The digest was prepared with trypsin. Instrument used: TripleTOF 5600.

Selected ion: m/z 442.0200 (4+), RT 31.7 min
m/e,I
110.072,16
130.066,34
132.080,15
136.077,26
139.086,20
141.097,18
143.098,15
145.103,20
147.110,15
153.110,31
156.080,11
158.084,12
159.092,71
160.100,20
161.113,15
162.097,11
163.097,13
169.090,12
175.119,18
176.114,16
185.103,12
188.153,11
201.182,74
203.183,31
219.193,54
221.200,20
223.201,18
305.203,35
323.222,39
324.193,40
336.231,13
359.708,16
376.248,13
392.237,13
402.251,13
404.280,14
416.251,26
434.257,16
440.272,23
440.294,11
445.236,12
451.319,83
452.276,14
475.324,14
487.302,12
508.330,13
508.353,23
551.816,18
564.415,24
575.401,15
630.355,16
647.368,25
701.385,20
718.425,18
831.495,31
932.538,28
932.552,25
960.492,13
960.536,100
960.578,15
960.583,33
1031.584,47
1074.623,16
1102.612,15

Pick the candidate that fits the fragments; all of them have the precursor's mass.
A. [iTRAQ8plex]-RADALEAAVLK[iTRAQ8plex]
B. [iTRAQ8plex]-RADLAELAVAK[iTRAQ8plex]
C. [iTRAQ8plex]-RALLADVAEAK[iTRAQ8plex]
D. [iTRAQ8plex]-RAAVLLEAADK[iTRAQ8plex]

Answer: A, [iTRAQ8plex]-RADALEAAVLK[iTRAQ8plex].

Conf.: very high
Fragment matches: b6 960.536, y1 451.319, b7 1031.584, b3++ 324.193, b5 831.495, a6 932.538, b5++ 416.251, b3 647.368, b4-NH3 701.385, b4 718.425, b8++ 551.816, a8 1074.623, b4++ 359.708, b3-NH3 630.355, b8 1102.612